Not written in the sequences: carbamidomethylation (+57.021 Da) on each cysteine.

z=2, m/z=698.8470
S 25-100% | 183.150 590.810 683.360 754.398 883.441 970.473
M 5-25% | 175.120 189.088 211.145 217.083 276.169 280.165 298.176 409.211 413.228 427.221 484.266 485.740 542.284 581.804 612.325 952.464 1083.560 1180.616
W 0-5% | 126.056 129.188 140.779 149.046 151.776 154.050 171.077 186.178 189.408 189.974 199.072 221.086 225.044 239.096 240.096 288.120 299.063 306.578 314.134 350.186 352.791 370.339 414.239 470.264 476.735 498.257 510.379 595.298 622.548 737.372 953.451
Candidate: SEPLSEAAQAHTR
Conf.: 99%
Alternative assignments: -
Mods: none
Precursor mass error: +3.7 ppm
Intensity explained: 93%
Source protein: E3 ubiquitin-protein ligase BRE1B (RNF40, O75150)
Protein positions: 219-231
Protein's organism: Homo sapiens
Fragment annotation: 175.120 (y1), 276.169 (y2), 413.228 (y3), 484.266 (y4), 612.325 (y5), 683.360 (y6), 754.398 (y7), 883.441 (y8), 970.473 (y9), 485.740 (y9++), 1083.560 (y10), 542.284 (y10++), 1180.616 (y11), 590.810 (y11++), 217.083 (b2), 314.134 (b3), 427.221 (b4), 595.298 (y5-NH3), 737.372 (y7-NH3), 952.464 (y9-H2O), 953.451 (y9-NH3), 476.735 (y9-H2O++), 581.804 (y11-H2O++), 199.072 (b2-H2O), 409.211 (b4-H2O), 189.088 (a2), 183.150 (internal-PL-CO), 211.145 (internal-PL), 280.165 (internal-PLS-H2O), 288.120 (internal-SEA), 298.176 (internal-PLS), 498.257 (internal-PLSEA)

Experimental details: The analysed material came from Homo sapiens. The spectra were recorded with HCD fragmentation.